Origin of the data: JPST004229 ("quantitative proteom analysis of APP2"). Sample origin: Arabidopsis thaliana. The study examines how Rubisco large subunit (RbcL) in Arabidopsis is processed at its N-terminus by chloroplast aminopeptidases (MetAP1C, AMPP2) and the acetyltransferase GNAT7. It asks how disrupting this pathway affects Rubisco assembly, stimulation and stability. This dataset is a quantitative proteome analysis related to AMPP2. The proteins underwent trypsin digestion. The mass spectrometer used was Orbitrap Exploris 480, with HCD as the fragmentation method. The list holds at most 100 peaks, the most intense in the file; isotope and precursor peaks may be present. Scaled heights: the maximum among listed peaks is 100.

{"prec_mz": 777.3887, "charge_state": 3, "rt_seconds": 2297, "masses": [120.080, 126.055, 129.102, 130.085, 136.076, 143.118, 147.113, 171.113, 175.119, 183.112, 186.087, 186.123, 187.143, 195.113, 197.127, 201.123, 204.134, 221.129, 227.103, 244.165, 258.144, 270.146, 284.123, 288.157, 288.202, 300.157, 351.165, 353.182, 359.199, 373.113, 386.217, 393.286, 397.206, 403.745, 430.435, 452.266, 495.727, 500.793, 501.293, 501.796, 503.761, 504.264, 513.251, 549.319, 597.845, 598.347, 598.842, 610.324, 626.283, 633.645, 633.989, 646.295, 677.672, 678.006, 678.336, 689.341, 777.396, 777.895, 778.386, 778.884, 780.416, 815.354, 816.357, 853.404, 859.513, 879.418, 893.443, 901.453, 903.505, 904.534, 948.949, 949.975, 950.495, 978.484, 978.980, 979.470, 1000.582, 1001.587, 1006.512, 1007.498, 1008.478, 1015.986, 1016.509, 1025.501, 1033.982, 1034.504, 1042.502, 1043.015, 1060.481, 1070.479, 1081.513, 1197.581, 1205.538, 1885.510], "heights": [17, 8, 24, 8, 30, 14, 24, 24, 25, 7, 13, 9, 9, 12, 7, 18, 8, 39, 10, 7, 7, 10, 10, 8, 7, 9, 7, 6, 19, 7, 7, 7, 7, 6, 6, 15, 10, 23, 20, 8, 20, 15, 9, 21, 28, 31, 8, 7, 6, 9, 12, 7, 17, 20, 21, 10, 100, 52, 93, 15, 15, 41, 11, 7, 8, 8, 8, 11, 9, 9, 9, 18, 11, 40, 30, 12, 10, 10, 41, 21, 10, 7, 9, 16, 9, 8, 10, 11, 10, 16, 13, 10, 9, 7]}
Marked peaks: {"147.113": "y1", "204.134": "y2", "610.324": "y6", "780.416": "y8", "1006.512": "y10", "503.761": "y10^2", "1015.986": "y20^2", "677.672": "y20^3", "171.113": "b2", "300.157": "b3", "397.206": "b4", "129.102": "y1-H2O", "130.085": "y1-NH3", "186.123": "y2-H2O", "1007.498": "y20-NH3^2", "143.118": "a2", "284.123": "int GEP", "136.076": "imm Y", "504.264": "y10^2+i", "678.006": "y20^3+i", "678.336": "y20^3+2i"}
Peptide call: LGEPPVDGKTDTNPEGLTAAYGK (strong, 90%)
Monoisotopic mass: 2329.1438 Da
Precursor mass error: +0.2 ppm
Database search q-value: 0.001
Neutral mass: 2329.144 Da
Order taken from the database: L1-G2, P5-N13, P14-E15, G16-L17, T18-Y21